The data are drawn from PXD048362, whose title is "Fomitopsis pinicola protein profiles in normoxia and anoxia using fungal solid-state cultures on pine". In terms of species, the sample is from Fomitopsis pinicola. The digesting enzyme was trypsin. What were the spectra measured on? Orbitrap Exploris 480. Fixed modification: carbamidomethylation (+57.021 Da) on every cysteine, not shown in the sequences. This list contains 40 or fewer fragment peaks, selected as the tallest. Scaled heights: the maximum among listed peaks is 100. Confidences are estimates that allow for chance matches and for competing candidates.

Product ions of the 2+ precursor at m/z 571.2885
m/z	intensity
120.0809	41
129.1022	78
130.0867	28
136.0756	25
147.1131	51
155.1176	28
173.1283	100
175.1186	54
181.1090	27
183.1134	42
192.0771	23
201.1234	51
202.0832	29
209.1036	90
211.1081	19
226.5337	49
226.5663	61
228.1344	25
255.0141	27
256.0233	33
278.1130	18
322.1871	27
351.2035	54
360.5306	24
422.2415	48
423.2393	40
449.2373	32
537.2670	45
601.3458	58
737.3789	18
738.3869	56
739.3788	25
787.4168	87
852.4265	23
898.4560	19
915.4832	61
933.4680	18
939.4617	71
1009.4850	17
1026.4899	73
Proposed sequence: AHLYAYFEK (confidence 90%)
Modifications: none | Formula: C56H76N12O14 | Backbone bonds with an ion: 3 of 8 | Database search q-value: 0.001 | Source protein: Peptidase M1 leukotriene A4 hydrolase/aminopeptidase C-terminal domain-containing protein (FOMPIDRAFT_1163900, S8FMY8) | Location: 439-447 | Precursor neutral mass: 1140.562 Da | Order not fixed by the main ion series: A1-H2, Y4-E8
Matched peaks: imm(F) = 120.0809; y1-H2O = 129.1022; y1-NH3 = 130.0867; imm(Y) = 136.0756; y1 = 147.1131; a2 = 181.1090; b2 = 209.1036; b3 = 322.1871; y7 = 933.4680
Looks chimeric with: LSSNSIDAGFK, charge 2, m/z 569.79; its peaks: b2 = 201.1234; y3 = 351.2035; y4 = 422.2415; y5 = 537.2670; y7 = 737.3789